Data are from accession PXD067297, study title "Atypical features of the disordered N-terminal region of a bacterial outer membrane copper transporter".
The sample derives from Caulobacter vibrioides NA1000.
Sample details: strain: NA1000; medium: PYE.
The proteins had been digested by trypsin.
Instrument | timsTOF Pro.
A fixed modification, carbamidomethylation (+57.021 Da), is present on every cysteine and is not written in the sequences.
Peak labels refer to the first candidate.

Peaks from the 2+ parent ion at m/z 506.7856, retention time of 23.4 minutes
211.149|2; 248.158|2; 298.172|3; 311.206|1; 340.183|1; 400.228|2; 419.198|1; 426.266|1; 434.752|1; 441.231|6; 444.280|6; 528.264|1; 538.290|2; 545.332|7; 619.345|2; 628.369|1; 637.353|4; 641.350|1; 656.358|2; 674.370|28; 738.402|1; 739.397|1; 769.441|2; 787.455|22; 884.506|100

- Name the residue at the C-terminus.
  That is lysine (K).

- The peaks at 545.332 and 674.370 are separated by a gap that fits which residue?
  For a gap of 129.038, the match is glutamate (E), with residue mass 129.043.

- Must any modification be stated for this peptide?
  No reportable modification.

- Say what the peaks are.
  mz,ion
248.158,y2 +TK
444.280,y4 +PV
545.332,y5 +T
674.370,y6 +E
787.455,y7 +L
884.506,y8 +P
426.266,y4-H2O
656.358,y6-H2O
769.441,y7-H2O
340.183,internal PLE
441.231,internal PLET
538.290,internal PLETP
637.353,internal PLETPV

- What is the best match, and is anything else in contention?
    GAPLETPVTK (99%)

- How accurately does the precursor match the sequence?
  The calculated m/z comes out at 506.7873, for an error of -3.4 ppm.